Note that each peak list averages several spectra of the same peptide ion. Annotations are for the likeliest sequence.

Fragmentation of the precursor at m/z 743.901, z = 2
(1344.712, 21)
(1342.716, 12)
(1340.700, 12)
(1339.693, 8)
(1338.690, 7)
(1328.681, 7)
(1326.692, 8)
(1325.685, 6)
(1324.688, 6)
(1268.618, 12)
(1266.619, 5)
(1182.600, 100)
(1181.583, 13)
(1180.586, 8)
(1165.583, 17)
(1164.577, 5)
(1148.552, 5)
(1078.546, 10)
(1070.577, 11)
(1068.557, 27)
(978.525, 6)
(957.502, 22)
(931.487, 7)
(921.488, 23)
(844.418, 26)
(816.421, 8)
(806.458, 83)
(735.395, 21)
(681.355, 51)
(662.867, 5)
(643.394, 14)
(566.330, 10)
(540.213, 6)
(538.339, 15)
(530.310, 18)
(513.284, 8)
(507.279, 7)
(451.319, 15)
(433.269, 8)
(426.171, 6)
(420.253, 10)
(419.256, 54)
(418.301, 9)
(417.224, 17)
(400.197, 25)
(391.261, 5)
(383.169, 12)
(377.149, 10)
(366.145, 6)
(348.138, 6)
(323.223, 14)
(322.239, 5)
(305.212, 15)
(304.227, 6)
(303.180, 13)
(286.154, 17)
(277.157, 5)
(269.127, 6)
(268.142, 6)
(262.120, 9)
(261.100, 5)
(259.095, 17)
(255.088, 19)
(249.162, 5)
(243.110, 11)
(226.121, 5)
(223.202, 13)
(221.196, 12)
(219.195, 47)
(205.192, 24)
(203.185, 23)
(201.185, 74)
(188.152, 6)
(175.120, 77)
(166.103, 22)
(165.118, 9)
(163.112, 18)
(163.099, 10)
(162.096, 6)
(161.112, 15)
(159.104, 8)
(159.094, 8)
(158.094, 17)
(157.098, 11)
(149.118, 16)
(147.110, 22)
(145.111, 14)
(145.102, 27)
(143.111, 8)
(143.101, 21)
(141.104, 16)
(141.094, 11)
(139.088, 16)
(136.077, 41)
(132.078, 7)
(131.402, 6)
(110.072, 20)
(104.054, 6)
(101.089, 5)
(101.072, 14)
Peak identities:
175.120  y1
303.180  y2
417.224  y3
530.310  y4
643.394  y5
806.458  y6
921.488  y7
1068.557  y8
419.256  b1
566.330  b2
681.355  b3
844.418  b4
957.502  b5
1070.577  b6
158.094  y1-NH3
286.154  y2-NH3
400.197  y3-NH3
513.284  y4-NH3
391.261  a1
538.339  a2
816.421  a4
735.395  parent-NH3++
426.171  FDY internal
101.072  immonium Q
136.077  immonium Y
305.212  intact tag
420.253  b1 M+1
Putative IDs:
  [iTRAQ8plex]-NFDYLLNQR (confident)
Molecular formula: C60[13C]7H103N18[15N]O19
Monoisotopic mass: 1485.7883 Da
Share of listed intensity explained: 40%
Cleavages seen: 8 of 8
Organism: Escherichia coli

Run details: Sampled organism(s): Escherichia coli. Fragmentation type: HCD.